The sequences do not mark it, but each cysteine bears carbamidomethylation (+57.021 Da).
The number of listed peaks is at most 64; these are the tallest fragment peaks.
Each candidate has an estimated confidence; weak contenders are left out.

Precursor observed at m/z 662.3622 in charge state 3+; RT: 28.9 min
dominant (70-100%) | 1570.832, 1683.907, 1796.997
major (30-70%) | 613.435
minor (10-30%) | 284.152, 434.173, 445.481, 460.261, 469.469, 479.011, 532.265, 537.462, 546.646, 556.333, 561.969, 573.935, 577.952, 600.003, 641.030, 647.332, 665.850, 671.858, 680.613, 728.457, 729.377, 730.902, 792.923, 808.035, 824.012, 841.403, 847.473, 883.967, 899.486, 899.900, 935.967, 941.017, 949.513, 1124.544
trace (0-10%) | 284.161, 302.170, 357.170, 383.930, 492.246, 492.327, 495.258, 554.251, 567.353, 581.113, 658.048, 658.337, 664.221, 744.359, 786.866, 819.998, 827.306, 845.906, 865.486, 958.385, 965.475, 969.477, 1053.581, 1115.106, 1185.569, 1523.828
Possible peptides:
  STLILDQYHADDPLKKK (firm, 99%)
Mods: none | Share of listed intensity explained: 42% | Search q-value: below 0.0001
Fragment assignments: y5 = 613.435; y6 +D = 728.457; y11^2+ = 671.858; y12^2+ +D = 729.377; y13 +L = 1570.832; y14 +I = 1683.907; y14^3+ = 561.969; y15 +L = 1796.997; y16^2+ +T = 949.513; b3 +STL = 302.170; y16-NH3^2+ = 941.017; b3-H2O = 284.161

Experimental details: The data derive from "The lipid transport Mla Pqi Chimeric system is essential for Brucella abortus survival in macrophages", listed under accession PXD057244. The sample is from Brucella abortus. Sample details: material: cell lysate; extract: Strep-tag affinity pull-down of MpcA (MagStrep XT beads). The digestion used trypsin. Instrument used: timsTOF Pro.